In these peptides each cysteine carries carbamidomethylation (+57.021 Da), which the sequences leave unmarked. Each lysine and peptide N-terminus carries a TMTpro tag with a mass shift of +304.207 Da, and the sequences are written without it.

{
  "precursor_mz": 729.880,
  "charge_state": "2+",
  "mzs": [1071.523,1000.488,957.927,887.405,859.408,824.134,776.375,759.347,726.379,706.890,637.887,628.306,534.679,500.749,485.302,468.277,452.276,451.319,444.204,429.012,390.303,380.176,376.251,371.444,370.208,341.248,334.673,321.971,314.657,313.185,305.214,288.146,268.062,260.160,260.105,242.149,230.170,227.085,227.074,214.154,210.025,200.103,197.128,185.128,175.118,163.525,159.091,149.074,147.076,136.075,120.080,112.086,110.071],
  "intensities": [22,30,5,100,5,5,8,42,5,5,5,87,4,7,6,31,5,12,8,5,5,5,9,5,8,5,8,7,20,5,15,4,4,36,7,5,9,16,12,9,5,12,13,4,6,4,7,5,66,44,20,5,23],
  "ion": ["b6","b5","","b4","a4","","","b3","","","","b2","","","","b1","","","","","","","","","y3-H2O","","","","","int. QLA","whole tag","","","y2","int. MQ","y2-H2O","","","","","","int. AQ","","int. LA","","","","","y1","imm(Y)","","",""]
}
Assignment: YCMQLAQIQ - 90%
Mods: only the fixed ones; Formula: C57[13C]7H104N14[15N]2O18S2; Monoisotopic mass: 1457.7331 Da; Bonds covered: 8 of 8; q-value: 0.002; Peptide ends: one end was not made by the enzyme; Residues the ladder does not order: none

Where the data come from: The sample was obtained from Rattus norvegicus. Photo-proximity labeling with antibody-conjugated flavin photocatalysts was used in live primary rat neurons to biotinylate and recover proteins near the GluA1 subunit of AMPA receptors. Enriched proteins were quantified by TMT multiplexed proteomics to find interactors, leading to a calcium sensor involved in homeostatic plasticity. Conditions of this sample: material: primary neurons. Digestion of the proteins employed trypsin. Analysis was carried out on Orbitrap Exploris 480. Note that fragments of known charge are reported as if singly charged.